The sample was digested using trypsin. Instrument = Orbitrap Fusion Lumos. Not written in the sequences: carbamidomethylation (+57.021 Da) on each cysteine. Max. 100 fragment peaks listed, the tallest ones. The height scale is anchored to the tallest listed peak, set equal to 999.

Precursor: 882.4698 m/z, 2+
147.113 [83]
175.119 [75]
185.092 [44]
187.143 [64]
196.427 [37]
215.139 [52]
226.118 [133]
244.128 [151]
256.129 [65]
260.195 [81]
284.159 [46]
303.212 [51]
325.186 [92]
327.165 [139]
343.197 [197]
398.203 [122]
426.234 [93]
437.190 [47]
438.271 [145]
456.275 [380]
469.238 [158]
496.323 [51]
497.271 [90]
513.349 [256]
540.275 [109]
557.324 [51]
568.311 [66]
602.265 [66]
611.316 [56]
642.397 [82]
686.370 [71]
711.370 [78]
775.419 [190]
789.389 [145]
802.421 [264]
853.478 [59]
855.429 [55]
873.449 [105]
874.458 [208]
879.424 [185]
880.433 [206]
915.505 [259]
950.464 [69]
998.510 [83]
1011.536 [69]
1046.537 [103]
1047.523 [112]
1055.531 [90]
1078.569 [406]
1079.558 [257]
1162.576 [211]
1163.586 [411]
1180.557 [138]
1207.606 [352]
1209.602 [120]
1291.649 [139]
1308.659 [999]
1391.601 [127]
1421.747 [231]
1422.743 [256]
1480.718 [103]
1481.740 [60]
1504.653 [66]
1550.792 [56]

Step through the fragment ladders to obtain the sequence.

The neutral mass of the precursor (m/z 882.4698, 2+) is 1762.925 Da.

y series, C-terminal residue first, counted from water plus a proton (19.018):
y1 147.113: +128.095 = K
y2 303.212: +156.099 = R
y4 513.349: +210.137 = tentatively L/I + P, order unknown
y5 642.397: +129.048 = E
y6 802.421: +160.024 = C(+57.02)
y7 915.505: +113.084 = L/I
y8 1078.569: +163.064 = Y
y9 1207.606: +129.037 = E
y10 1308.659: +101.053 = T
y11 1421.747: +113.088 = L/I
The gap from the last y ion to the whole peptide (MH+) is 342.19, which corresponds to tentatively R + W, order unknown

b ladder from the N-terminus, baseline proton = 1.007:
b? 343.197: +342.190 = tentatively R + W, order unknown
b? 456.275: +113.078 = L/I
b? 557.324: +101.049 = T
b? 686.370: +129.046 = E

These singly charged ions give only part of the sequence: {342.190}LTEYLCE{210.137}RK. Mass does not tell L from I, so L stands for either.

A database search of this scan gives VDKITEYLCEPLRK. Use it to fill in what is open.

Gap 342.190 -> VDK (342.190)
Gap 210.137 -> PL (210.137)
Its calculated mass is 1762.929 Da, and the precursor gives 1762.925.

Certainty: high
Marked peaks: y1 (147.113), internal IT-28 (187.143), internal IT (215.139), internal DK (244.128), y2 (303.212), b3-18 (325.186), b3 (343.197), b4-18 (438.271), b4 (456.275), y4-17 (496.323), y4 (513.349), b5 (557.324), y5 (642.397), b6 (686.370), y11^2 (711.370), y12^2 (775.419), y6 (802.421), y7 (915.505), y8 (1078.569), y9 (1207.606), y10-17 (1291.649), y10 (1308.659), y11 (1421.747), y11+i (1422.743)